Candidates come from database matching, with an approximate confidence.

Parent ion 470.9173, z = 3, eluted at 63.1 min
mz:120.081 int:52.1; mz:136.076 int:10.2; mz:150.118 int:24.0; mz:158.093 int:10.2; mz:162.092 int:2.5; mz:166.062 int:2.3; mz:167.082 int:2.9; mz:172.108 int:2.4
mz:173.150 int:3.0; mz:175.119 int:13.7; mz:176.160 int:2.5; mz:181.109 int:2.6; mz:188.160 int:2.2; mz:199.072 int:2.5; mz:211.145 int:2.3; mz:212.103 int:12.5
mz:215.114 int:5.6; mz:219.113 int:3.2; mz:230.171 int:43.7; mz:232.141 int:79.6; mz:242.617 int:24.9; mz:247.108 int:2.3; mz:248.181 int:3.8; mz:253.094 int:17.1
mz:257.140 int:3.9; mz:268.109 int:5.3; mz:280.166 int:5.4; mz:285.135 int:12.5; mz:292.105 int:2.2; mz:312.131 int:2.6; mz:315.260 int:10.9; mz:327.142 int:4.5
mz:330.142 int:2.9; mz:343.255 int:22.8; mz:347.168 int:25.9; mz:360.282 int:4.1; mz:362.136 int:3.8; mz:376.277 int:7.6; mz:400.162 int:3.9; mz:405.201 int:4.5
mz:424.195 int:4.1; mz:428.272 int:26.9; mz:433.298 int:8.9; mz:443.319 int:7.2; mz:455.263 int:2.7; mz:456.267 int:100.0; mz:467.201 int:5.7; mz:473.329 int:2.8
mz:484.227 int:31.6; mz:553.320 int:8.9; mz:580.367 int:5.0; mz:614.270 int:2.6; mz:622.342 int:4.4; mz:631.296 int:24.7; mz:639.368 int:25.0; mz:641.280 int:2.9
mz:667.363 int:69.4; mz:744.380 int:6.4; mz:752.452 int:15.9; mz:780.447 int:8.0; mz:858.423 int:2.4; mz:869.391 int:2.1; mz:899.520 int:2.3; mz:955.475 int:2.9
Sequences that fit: {"(tmt)-PEPNLFHDGR": "secure"}
Modified residues: a TMT 6/10/11-plex tag on the N-terminus
Elemental formula: C60[13C]4H96N17[15N]O18
Theoretical neutral mass: 1409.7255 Da
Share of listed intensity explained: 78%
Bond coverage: 8 of 9
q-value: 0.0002
Protein match: Laminin subunit alpha-2 (Lama2, Q60675)
Taxon: Mus musculus
Observed mass: 1409.730 Da
Order not shown by the fragments: P1-E2
Marked peaks: 120.081 imm F | 158.093 y1-NH3 | 175.119 y1 | 212.103 internal PN | 215.114 y2-NH3 | 230.171 whole tag | 232.141 y2 | 242.617 y4²⁺ | 253.094 internal HD | 257.140 internal FH-CO | 285.135 internal FH | 330.142 y3-NH3 | 347.168 y3 | 400.162 internal FHD | 428.272 a2 | 456.267 b2 | 467.201 y4-NH3 | 484.227 y4 | 553.320 b3 | 614.270 y5-NH3 | 631.296 y5 | 639.368 a4 | 667.363 b4 | 744.380 y6 | 752.452 a5 | 780.447 b5 | 858.423 y7 | 955.475 y8

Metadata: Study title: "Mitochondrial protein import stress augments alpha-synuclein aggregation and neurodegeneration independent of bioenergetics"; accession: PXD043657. Taxon: Mus musculus. The sample: material: spinal cord, Triton X-100 insoluble fraction; extract: 0.5% Triton X-100 insoluble fraction. Enzyme: trypsin. Instrument = Orbitrap Fusion Lumos.